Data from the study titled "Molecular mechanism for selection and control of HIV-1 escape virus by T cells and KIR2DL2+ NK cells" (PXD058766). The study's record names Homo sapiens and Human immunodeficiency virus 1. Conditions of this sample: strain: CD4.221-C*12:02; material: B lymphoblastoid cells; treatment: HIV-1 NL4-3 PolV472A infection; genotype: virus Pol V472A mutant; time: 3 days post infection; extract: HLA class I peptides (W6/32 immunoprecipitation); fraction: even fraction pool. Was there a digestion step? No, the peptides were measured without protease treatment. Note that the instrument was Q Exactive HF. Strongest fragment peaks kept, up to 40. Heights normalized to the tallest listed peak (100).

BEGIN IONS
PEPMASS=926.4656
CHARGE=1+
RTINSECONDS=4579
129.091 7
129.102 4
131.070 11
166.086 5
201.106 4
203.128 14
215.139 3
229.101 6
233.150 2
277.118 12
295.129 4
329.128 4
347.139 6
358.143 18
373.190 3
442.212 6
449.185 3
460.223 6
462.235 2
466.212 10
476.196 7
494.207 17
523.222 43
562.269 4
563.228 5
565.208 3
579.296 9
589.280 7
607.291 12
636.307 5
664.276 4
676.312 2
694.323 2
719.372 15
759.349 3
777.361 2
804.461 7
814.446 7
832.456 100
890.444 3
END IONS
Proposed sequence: M[+15.9949]QALFSTL, probable, 85%
Calculated monoisotopic mass: 925.4579 Da; Precursor mass error: +0.5 ppm; Cleavages seen: 4 of 7
Interpreted peaks:
215.139	y2-H2O
233.150	y2
347.139	b3
442.212	b4-H2O
460.223	b4
579.296	a5
589.280	b5-H2O
607.291	b5
676.312	b6-H2O
694.323	b6
777.361	b7-H2O